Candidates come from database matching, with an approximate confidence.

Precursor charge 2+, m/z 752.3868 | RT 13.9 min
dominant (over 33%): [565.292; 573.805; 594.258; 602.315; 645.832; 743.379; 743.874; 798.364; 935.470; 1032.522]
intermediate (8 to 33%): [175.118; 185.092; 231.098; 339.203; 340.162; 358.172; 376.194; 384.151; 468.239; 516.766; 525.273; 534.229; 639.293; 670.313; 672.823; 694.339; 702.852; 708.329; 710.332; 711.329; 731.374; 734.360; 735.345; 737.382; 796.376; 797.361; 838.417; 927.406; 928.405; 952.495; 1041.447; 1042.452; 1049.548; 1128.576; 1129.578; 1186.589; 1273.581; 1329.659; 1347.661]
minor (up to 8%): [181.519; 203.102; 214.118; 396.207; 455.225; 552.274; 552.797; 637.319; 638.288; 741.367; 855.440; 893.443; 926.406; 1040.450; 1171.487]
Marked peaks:
175.118  y1
214.118  b2
340.162  b4-H2O
358.172  b4
376.194  y3
455.225  b5
468.239  y8-NH3²⁺
516.766  y9-NH3²⁺
525.273  y9²⁺
552.274  b6
565.292  y10-NH3²⁺
573.805  y10²⁺
602.315  y11²⁺
637.319  y12-NH3²⁺
645.832  y12²⁺
694.339  y13-NH3²⁺
702.852  y13²⁺
741.367  y6-NH3
743.379  prec-H2O²⁺
743.874  prec-NH3²⁺
838.417  y7-NH3
855.440  y7
935.470  y8-NH3
952.495  y8
1032.522  y9-NH3
1049.548  y9
1128.576  b11
1129.578  y10-NH3
1186.589  y11-NH3
1329.659  b13
Putative peptide: VNSGPPPPPRENSR [99%]
Mods: none
Molecular formula: C63H102N22O21
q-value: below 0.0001
Observed mass: 1502.759 Da

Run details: Sample from Lathyrus oleraceus. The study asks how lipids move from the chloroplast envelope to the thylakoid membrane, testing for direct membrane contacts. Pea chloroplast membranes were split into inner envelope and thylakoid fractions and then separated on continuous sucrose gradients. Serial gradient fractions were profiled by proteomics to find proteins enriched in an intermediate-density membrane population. Recorded for this sample: material: chloroplast membrane fraction; extract: sucrose gradient membrane fraction, in-gel tryptic digest. Protease used: trypsin. Spectrometer: Orbitrap Eclipse.